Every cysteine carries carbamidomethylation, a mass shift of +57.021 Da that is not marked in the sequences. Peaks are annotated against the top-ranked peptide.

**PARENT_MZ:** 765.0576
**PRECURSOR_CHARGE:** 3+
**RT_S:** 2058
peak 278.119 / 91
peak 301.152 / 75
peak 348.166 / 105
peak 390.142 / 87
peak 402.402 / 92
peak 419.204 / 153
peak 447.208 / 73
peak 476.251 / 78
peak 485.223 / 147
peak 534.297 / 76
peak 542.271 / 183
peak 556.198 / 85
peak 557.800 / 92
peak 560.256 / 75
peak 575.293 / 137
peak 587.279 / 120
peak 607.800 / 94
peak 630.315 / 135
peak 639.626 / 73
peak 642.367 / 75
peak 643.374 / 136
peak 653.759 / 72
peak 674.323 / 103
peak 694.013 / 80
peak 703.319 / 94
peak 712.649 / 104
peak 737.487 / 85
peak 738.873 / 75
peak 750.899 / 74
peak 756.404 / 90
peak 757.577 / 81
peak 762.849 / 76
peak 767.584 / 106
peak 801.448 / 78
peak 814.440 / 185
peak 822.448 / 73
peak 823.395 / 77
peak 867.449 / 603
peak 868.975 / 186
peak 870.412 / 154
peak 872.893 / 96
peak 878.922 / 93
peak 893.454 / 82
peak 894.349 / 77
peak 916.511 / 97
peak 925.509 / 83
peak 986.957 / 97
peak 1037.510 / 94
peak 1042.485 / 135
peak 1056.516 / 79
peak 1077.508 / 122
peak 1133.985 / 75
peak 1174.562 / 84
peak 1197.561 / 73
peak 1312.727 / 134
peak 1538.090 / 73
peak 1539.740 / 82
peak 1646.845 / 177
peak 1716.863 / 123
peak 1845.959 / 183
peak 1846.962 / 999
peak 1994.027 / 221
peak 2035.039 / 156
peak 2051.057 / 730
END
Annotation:
  642.367 y6
  756.404 y7 +N
  738.873 y13++
  1646.845 y15 +GL
  867.449 y16++ +S
  1846.962 y17 +I
  1994.027 y18 +F
  2051.057 y19 +G
  1716.863 y16-NH3
  542.271 b7-H2O
Peptide candidates:
1. GGGAGFISGLSYLELDNPAGNKR (90%)
Backbone bonds with an ion: 8 of 22
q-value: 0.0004
Measured neutral mass: 2292.151 Da
Residues the ladder does not order: G1-A4, G9-L10, S11-D16, P18-R23

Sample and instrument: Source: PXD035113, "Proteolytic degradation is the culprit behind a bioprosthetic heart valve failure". The sample was sourced from Homo sapiens. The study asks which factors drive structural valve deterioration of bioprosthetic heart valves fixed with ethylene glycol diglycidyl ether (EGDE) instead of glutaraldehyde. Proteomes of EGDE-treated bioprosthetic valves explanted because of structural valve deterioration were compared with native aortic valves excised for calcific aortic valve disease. Peptides were produced with trypsin as the protease. The instrument used was maXis.